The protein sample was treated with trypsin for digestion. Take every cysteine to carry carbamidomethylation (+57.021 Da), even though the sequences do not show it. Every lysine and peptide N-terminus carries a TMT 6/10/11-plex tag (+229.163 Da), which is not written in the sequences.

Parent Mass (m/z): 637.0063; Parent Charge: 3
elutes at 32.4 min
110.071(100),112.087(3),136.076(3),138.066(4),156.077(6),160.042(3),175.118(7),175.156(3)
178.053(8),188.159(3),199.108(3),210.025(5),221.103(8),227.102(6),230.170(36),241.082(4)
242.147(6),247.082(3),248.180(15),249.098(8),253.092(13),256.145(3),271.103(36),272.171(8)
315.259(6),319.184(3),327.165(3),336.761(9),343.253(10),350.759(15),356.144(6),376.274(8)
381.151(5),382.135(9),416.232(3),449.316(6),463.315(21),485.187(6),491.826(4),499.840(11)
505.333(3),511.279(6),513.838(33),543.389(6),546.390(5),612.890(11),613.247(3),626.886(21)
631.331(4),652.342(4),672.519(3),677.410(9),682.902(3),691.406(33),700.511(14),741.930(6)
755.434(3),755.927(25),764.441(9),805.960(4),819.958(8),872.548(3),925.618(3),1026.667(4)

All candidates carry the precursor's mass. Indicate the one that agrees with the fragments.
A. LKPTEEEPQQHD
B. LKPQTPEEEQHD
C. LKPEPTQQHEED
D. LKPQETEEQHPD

Answer B: LKPQTPEEEQHD. Matched b and y ions by option: 6 for A, 12 for B, 4 for C and 5 for D.

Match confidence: 99%
Identified fragments:
y2	271.103
b1	343.253
b2	700.511
b2++	350.759
b4	925.618
b4++	463.315
b5	1026.667
b5++	513.838
b7++	626.886
b8++	691.406
b9++	755.927
b10++	819.958
y2-H2O	253.092
y3-H2O	381.151
y3-NH3	382.135
a1	315.259
a2	672.519
precursor-NH3+++	631.331
int TP	199.108
int PE	227.102
int PQT	327.165
int PEE	356.144
int PEEE	485.187
int PEEEQ	613.247
H immonium	110.071
cleaved tag	230.170